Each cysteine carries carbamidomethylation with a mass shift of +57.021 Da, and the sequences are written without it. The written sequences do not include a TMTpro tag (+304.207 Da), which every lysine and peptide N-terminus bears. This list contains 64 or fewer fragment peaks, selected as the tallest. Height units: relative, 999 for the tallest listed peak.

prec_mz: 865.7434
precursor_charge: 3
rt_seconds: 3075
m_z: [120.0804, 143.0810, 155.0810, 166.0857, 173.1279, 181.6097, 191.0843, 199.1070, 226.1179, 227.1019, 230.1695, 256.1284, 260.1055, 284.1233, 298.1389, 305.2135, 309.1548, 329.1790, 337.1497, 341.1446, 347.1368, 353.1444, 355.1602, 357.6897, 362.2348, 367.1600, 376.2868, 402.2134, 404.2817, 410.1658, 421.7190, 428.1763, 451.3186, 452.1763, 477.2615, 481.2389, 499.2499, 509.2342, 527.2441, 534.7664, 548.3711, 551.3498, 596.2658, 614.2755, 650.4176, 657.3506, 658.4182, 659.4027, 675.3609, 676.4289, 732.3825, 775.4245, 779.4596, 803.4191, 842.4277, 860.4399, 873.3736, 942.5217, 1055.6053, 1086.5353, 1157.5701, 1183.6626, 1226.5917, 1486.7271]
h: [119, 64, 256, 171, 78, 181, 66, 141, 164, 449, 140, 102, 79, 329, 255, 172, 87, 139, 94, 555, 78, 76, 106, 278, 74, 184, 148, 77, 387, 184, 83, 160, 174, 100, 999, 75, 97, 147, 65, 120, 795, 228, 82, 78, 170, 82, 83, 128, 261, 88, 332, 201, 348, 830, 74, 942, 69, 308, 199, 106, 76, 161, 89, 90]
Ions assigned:
166.0857 y1
362.2348 b1
477.2615 b2
675.3609 b4
732.3825 b5
803.4191 b6
860.4399 b7
1086.5353 b9
1157.5701 b10
1486.7271 b13
657.3506 b4-H2O
842.4277 b7-H2O
1226.5917 b11-H2O
775.4245 a6
226.1179 internal AGP
256.1284 internal PTG
284.1233 internal GPE
298.1389 internal PEA
341.1446 internal PGAD
347.1368 internal SMQ
355.1602 internal AGPE
428.1763 internal PGADS
481.2389 internal PTGAGP
527.2441 internal PGADSV
120.0804 F immonium
305.2135 whole tag
Best match: GDPTGAGPEASLEPGADSVSMQAF (high)
PTMs: only the fixed ones
Calculated mass: 2594.2131 Da
Error: -1.8 ppm
Share of listed intensity explained: 50%
Cleavages seen: 10 of 23
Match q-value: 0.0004
Protein: RNA-binding protein 10 (RBM10, P98175)
Taxon: Homo sapiens
Specificity: one end was not made by the enzyme
Residues whose order the peaks leave open: P3-T4, P8-E9, S11-E13, P14-A23

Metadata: The sample originates from Homo sapiens. Experimental condition: material: Merkel cell carcinoma cells. Proteins were cut into peptides with trypsin. Spectra were recorded on Orbitrap Eclipse using HCD fragmentation.